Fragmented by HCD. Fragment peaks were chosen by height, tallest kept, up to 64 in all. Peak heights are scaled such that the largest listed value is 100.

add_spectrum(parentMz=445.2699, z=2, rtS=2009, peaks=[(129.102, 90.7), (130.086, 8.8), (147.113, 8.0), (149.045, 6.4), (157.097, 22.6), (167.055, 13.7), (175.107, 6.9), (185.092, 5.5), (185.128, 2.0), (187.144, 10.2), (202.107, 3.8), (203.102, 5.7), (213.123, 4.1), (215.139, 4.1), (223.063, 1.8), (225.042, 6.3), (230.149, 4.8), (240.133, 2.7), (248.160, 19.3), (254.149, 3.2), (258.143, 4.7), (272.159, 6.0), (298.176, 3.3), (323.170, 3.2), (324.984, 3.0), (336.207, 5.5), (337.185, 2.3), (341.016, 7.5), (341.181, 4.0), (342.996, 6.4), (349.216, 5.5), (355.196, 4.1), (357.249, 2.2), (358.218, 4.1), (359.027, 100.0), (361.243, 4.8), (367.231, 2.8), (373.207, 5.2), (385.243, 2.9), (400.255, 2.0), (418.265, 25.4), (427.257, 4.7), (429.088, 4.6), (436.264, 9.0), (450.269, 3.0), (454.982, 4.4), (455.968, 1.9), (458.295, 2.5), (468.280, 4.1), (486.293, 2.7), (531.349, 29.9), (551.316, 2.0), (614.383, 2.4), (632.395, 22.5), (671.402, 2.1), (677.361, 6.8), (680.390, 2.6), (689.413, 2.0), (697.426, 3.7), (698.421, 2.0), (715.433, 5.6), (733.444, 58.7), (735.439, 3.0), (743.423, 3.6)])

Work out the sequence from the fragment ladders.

A precursor at m/z 445.2699 with charge 2+ means a neutral mass of 888.525 Da.

y series read C-terminus first; origin at water plus a proton (19.018):
y1 147.113: +128.095 = K
y2 248.160: +101.047 = T
y3 361.243: +113.083 = L/I
y4 418.265: +57.022 = G
y5 531.349: +113.084 = L/I
y6 632.395: +101.046 = T
y7 733.444: +101.049 = T
End of the y ladder to MH+: 156.09 = a gap (could be R, or G + V, in either order)

The b ions, taken from the N-terminus, build up from a proton (1.007):
b 157.097: +156.090 = a gap (could be R, or G + V, in either order)
b 258.143: +101.046 = T
b 743.423: +485.280 = an open gap
Step from the final b ion to the whole peptide (MH+ - H2O): 128.10 = K

From these steps alone: <gap 156.090>TTLGLTK. L is written for L/I.

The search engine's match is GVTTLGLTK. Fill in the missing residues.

156.090 Da is GV, whose residues add up to 156.090.
Calculated mass 888.528 Da; observed 888.525 Da.

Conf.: 99%
Assignments: a2+ = 129.10; y7+ = 733.44; y5+ = 531.35; y4+ = 418.27; b2+ = 157.10; y6+ = 632.40; y2+ = 248.16; internal TL-CO = 187.14; parent-H2O++ = 436.26; y1-NH3+ = 130.09; y1+ = 147.11; internal TT-CO = 175.11; internal TLG = 272.16; internal TT = 203.10; y7-H2O+ = 715.43; internal TT-H2O = 185.09; internal TTLG = 373.21; a3+ = 230.15; y3+ = 361.24; b3+ = 258.14; internal TL = 215.14; y7-H2O++ = 358.22; b4-H2O+ = 341.18; b8+ = 743.42; internal TLG-H2O = 254.15; internal TLGL = 385.24; b3-H2O+ = 240.13; y6-H2O+ = 614.38; y4-H2O+ = 400.26